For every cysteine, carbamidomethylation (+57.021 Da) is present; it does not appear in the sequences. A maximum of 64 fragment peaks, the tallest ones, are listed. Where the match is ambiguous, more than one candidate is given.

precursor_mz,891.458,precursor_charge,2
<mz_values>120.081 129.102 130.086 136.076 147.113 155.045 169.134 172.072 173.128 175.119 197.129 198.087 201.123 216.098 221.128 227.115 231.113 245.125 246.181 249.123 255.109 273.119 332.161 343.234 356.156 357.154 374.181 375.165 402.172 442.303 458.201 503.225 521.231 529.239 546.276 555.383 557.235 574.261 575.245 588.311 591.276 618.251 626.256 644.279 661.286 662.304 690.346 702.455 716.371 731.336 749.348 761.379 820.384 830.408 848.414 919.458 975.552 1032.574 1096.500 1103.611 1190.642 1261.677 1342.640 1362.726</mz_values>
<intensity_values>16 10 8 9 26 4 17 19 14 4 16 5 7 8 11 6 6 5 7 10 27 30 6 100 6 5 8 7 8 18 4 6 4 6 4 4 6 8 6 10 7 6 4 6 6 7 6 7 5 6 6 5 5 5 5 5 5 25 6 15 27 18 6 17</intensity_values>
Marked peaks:
120.081,imm F
129.102,y1-H2O
130.086,y1-NH3
147.113,y1
155.045,b2-NH3
169.134,int VP-CO
172.072,b2
197.129,int VP
198.087,int NT-H2O
216.098,int NT
221.128,int TF-CO
231.113,int TF-H2O
245.125,a3
246.181,y2
249.123,int TF
255.109,b3-H2O
273.119,b3
343.234,y3
442.303,y4
503.225,b5-H2O
521.231,b5
555.383,y5
574.261,b6-H2O
575.245,b6-NH3
702.455,y6
975.552,y9
1032.574,y10
1103.611,y11
1190.642,y12
1261.677,y13
1362.726,y14
Best candidate: GNTFTASAGSADFLVPVK
Confidence: very high
Molecular formula: C80H124N20O26; Monoisotopic mass: 1780.8996 Da; Measured neutral mass: 1780.901 Da; Order taken from the database: G1-N2, S10-D12

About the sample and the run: Sample details: organism: Metallosphaera javensis and Candidatus Micrarchaeota ARM-1; material: whole cells; treatment: co-culture with symbiont ARM-1. The enzyme used for digestion was trypsin. Acquired on Orbitrap Exploris 480 with HCD.